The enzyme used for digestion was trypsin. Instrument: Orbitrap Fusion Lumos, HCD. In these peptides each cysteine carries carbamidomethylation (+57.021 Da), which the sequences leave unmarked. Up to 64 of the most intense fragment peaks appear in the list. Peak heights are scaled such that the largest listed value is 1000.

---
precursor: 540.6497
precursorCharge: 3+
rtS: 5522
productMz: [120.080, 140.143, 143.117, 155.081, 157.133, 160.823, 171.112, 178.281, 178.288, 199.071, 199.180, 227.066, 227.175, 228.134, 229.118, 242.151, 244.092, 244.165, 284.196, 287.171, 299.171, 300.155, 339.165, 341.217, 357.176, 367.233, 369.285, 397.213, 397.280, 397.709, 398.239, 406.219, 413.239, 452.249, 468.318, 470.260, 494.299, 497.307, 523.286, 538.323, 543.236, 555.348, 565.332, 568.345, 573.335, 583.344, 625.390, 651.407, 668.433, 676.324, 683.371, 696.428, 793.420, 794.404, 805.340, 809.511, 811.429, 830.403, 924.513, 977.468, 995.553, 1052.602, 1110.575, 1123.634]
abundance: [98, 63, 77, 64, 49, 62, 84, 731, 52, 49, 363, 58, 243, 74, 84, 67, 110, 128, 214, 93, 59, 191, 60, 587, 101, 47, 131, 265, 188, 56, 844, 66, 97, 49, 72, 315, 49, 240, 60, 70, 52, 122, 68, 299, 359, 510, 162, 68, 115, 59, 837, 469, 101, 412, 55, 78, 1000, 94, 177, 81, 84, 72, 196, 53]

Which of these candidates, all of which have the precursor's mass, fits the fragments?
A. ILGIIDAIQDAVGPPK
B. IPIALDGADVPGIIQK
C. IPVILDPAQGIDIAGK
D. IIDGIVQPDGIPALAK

It's A: ILGIIDAIQDAVGPPK. Matched b and y ion counts: 20 for A, 0 for B, 1 for C and 1 for D.

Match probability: 0.99
Marked peaks:
y2 +PK: 244.165
y3 +P: 341.217
y3^2: 171.112
y4 +G: 398.239
y5 +V: 497.307
y6 +A: 568.345
y7 +D: 683.371
y8 +Q: 811.429
y8^2: 406.219
y9 +I: 924.513
y10 +A: 995.553
y11 +D: 1110.575
b2 +IL: 227.175
b3 +G: 284.196
b4 +I: 397.280
b6 +ID: 625.390
b7 +A: 696.428
b8 +I: 809.511
b10 +QD: 1052.602
b11 +A: 1123.634
y8-18: 793.420
y8-17: 794.404
y8-18^2: 397.213
y8-17^2: 397.709
a2: 199.180
a4: 369.285
a7: 668.433
int(GP): 155.081
int(AVG): 228.134
int(ID): 229.118
int(IQ): 242.151
int(QD): 244.092
int(IDA): 300.155
int(IQD): 357.176
int(IIDA): 413.239